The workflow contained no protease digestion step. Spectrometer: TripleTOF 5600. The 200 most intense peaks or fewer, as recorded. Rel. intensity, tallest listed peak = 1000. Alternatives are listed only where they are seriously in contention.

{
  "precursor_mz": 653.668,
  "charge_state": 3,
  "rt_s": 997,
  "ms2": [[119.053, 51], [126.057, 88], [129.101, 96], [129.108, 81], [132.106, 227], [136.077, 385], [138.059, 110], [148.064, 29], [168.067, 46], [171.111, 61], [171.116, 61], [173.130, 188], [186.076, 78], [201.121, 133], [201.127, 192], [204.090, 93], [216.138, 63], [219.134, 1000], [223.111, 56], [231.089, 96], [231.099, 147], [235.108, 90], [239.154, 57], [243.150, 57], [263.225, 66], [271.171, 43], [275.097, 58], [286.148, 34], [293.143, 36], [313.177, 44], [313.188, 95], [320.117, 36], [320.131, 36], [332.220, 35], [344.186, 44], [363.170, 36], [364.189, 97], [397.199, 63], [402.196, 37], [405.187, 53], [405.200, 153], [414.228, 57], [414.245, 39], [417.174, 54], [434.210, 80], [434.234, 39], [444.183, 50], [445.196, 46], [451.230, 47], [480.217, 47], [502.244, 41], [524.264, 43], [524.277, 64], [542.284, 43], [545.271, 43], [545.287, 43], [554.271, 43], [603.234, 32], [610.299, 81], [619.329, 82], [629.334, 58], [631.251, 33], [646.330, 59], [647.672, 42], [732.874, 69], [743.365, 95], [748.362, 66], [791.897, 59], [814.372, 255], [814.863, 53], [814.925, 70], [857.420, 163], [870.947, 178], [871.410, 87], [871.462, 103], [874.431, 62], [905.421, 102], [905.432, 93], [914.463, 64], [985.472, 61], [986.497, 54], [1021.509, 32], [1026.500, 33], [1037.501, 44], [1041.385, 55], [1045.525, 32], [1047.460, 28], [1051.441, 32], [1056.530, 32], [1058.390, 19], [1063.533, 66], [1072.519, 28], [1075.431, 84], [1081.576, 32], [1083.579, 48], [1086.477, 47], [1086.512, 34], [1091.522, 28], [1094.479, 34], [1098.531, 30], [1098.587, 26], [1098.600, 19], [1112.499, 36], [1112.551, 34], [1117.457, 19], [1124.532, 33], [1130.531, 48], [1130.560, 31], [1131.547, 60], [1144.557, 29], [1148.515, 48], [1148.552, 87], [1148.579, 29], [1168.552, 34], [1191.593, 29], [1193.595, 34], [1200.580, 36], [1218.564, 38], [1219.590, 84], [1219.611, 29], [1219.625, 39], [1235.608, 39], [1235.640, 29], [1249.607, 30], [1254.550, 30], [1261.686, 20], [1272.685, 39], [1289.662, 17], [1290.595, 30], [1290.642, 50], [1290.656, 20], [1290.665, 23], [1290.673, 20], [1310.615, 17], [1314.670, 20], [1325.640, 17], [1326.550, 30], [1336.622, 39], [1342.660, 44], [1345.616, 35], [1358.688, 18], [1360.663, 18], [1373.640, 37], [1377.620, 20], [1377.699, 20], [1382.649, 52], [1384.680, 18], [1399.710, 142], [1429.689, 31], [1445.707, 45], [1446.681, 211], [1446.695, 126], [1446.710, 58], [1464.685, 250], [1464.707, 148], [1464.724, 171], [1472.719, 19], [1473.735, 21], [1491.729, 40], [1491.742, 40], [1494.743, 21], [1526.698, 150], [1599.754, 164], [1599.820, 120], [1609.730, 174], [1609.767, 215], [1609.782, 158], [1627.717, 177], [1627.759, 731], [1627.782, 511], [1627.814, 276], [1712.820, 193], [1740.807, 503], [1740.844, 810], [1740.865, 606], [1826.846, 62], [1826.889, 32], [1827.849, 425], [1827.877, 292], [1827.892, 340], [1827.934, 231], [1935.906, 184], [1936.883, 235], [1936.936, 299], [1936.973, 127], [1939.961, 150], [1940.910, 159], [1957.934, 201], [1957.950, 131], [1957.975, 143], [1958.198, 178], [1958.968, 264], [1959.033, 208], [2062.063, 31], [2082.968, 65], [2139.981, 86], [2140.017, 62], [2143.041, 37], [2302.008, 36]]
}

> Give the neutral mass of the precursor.
Take the m/z, subtract 1.00728, multiply what remains by 3, and you get 1957.982 Da.

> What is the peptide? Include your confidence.
TPSKQSNNKYAASSYLSL
Certainty: 99%
Other candidates: none close

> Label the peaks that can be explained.
  136.077 Y immonium
  171.111 a2
  201.121 y2-H2O
  219.134 y2
  313.188 internal PSK
  332.220 y3
  364.189 internal SYL
  414.228 b4
  444.183 internal QSNN
  524.277 b5-H2O
  542.284 b5
  610.299 b11++
  629.334 b6
  647.672 prec-H2O+++
  743.365 b7
  857.420 b8
  870.947 b16++
  905.432 b17-H2O++
  914.463 b17++
  1130.560 b10-H2O
  1131.547 b10-NH3
  1148.552 b10
  1219.590 b11
  1290.642 b12
  1360.663 b13-NH3
  1377.699 b13
  1399.710 y13-H2O
  1446.695 b14-H2O
  1464.707 b14
  1609.767 b15-H2O
  1627.782 b15
  1740.865 b16
  1827.892 b17

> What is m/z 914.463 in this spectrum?
The signal at m/z 914.463 is annotated b17++: the first 17 residues (TPSKQSNNKYAASSYLS), charge 2+.

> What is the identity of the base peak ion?
The signal at m/z 219.134 is annotated y2: the last 2 residues (SL), charge 1+.

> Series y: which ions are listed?
y2 and y3.

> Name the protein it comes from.
Immunoglobulin lambda constant 2 (IGLC2, P0DOY2), residues 57 to 74; the same sequence is also encoded elsewhere (other genes: 3).